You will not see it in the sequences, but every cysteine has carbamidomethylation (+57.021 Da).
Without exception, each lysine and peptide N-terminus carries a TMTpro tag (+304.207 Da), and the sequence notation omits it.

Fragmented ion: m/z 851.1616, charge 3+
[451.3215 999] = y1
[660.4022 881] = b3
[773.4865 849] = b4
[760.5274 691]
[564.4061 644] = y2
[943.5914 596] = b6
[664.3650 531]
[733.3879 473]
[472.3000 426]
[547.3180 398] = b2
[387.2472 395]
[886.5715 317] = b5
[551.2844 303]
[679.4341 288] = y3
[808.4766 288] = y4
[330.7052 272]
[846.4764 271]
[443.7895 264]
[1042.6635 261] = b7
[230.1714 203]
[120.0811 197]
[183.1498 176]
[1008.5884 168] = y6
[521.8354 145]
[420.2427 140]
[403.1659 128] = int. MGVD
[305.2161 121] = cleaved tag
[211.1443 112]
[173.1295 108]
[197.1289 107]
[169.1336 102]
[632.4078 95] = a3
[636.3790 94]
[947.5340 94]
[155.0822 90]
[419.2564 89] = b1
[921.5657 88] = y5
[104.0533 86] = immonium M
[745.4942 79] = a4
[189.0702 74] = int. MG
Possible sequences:
1. NQLILGVMGVDVSLEDIK [confident, 99%]
PTMs: only the fixed ones
Molecular formula: C101[13C]14H197N23[15N]4O34S
Monoisotopic mass: 2550.4588 Da
Explained intensity: 55%
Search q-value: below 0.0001
Source protein: Voltage-dependent calcium channel subunit alpha-2/delta-1 (Cacna2d1, O08532)
Protein's organism: Mus musculus

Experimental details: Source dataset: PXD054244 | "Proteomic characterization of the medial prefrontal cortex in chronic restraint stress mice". Sample source (organism): Mus musculus. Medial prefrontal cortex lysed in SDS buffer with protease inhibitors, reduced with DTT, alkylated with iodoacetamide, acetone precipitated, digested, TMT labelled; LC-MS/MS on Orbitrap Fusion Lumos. Sample conditions: material: medial prefrontal cortex. Enzyme used for proteolysis: trypsin. Spectra were acquired on Orbitrap Fusion Lumos.